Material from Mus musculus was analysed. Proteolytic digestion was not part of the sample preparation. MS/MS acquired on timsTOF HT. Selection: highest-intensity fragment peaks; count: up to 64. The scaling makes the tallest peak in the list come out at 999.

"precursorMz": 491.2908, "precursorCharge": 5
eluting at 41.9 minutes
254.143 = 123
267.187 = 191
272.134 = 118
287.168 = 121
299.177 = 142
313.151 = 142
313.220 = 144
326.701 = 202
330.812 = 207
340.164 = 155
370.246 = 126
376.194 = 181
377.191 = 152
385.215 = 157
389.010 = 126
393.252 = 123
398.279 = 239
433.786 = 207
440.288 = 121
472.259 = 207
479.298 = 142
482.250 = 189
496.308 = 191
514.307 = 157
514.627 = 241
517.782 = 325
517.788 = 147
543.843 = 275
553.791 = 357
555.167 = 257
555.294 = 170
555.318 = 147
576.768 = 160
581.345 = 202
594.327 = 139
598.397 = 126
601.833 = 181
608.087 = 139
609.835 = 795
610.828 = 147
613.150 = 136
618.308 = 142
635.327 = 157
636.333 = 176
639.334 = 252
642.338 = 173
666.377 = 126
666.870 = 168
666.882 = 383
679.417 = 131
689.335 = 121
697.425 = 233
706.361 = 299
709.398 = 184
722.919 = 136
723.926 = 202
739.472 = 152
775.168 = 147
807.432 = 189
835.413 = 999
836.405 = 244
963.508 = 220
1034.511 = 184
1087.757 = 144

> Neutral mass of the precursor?
Computed: 2451.418 Da. Method: (m/z − 1.00728) × 5.

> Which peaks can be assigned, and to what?
376.194 y3 +SNR | 635.327 y5 +MK | 706.361 y6 +A | 835.413 y7 +E | 963.508 y8 +K | 482.250 y8²⁺ | 517.782 y9²⁺ +A | 609.835 y11²⁺ +LA | 666.377 y12²⁺ +I | 722.919 y13²⁺ +L | 514.627 y14³⁺ +P | 313.220 b3 +LAK | 697.425 b7 | 272.134 y2-NH3 | 618.308 y5-NH3 | 689.335 y6-NH3 | 393.252 b4-NH3 | 679.417 b7-H2O

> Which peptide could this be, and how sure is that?
LAKPLSSLTPLILAAKEAMKSNR
How sure: confident, 99%
Could also be: -

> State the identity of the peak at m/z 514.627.
m/z 514.627 is y14³⁺: the last 14 residues (PLILAAKEAMKSNR), charge 3+.

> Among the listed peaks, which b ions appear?
b3 and b7.

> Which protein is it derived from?
Serine/threonine-protein kinase PAK 2 (Pak2, Q8CIN4), residues 502 to 524.